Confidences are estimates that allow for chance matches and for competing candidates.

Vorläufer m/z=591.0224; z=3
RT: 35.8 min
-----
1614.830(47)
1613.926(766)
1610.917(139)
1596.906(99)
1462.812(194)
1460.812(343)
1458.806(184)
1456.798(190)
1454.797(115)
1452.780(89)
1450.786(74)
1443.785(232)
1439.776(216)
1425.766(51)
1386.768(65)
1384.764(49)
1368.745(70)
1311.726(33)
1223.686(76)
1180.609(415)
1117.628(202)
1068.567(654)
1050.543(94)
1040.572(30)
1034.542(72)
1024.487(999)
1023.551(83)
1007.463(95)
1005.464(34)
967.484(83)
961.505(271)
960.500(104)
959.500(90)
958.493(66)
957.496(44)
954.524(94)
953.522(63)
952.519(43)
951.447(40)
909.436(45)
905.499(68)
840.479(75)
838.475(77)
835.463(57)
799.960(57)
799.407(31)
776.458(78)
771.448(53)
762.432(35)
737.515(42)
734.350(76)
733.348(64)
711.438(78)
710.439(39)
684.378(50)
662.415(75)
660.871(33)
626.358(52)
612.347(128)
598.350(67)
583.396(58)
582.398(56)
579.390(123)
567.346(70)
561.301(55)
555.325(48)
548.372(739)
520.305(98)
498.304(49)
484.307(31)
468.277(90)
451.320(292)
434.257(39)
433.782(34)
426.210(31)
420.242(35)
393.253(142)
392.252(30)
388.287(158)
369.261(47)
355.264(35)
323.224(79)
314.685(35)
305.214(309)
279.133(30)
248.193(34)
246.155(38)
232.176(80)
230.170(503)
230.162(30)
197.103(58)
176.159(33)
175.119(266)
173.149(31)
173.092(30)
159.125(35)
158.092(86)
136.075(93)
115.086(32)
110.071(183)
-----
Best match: [TMTpro]-K[TMTpro]EENNPK[TMTpro] (prob. 90%)
PTMs: a TMTpro tag on the N-terminus, a TMTpro tag on K1 and a TMTpro tag on K7; Chemical formula: C59[13C]21H134N14[15N]6O23; Calculated monoisotopic mass: 1770.0457 Da; Matched intensity: 17%; Bonds covered: 6 of 6; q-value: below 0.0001; Protein: Nuclear speckle splicing regulatory protein 1 (Nsrp1, Q5NCR9); Neutral mass: 1770.045 Da; Residues whose order the peaks leave open: none
Ions assigned:
ion	m/z
y2	548.372
whole tag	305.214
y1	451.320
b5++	612.347
y4	776.458
b5	1223.686
y3	662.415
y6	1034.542
y5	905.499
b3++	498.304
b4++	555.325
b1++	369.261
b1	737.515
b2++	433.782
b6++	660.871

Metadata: Sample organism: Mus musculus. Digestion was done with trypsin. MS/MS acquired on Orbitrap Fusion Lumos.